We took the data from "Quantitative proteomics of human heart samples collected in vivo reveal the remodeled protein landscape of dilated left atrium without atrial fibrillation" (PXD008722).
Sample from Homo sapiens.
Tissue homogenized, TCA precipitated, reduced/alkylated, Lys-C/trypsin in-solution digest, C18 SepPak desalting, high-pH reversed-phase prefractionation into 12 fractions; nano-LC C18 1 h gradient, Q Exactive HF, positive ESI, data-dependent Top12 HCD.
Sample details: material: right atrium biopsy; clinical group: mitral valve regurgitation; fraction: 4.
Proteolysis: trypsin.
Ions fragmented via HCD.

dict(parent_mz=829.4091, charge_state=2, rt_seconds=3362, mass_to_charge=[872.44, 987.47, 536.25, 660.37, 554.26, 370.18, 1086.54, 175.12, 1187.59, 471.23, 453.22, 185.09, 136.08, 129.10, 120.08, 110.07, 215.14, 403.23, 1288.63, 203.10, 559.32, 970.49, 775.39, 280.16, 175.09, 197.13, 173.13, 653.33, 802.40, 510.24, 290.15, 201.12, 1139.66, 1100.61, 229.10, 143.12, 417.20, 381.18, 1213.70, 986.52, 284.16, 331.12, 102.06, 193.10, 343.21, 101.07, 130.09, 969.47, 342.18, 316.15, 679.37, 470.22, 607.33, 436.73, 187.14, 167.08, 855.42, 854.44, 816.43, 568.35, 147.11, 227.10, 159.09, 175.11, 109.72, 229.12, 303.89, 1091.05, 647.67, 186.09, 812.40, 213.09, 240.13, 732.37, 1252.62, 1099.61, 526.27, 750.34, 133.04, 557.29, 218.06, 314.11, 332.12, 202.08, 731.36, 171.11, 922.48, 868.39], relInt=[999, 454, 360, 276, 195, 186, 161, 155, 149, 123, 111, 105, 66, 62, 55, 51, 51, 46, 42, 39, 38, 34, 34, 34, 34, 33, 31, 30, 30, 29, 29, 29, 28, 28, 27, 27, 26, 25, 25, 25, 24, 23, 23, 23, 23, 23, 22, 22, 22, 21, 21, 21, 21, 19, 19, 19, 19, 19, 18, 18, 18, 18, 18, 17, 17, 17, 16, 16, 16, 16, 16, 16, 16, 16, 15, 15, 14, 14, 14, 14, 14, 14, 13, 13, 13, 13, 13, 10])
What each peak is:
y(1) +R: 175.12
y(2) +D: 290.15
y(3) +I: 403.23
y(5) +GV: 559.32
y(6) +T: 660.37
y(7) +D: 775.39
y(8) +P: 872.44
y(8)++: 436.73
y(9) +D: 987.47
y(10) +V: 1086.54
y(11) +T: 1187.59
y(12) +T: 1288.63
b(3) +C[+39.9949]IL: 370.18
b(4) +T: 471.23
y(8)-H2O: 854.44
y(8)-NH3: 855.42
y(9)-H2O: 969.47
b(4)-H2O: 453.22
b(5)-H2O: 554.26
b(6)-H2O: 653.33
a(2): 229.10
a(3): 342.18
internal-TV-CO: 173.13
internal-TT-CO: 175.11
internal-DP-CO: 185.09
internal-LT-CO: 187.14
internal-LT-H2O: 197.13
internal-TV: 201.12
internal-TT: 203.10
internal-DP: 213.09
internal-LT: 215.14
internal-ID: 229.12
internal-TVD: 316.15
internal-TTVD: 417.20
internal-PDTGV: 470.22
Rank 1: C[+39.9949]ILTTVDPDTGVIDR
Confidence in the match: moderate
Neutral mass: 1656.804 Da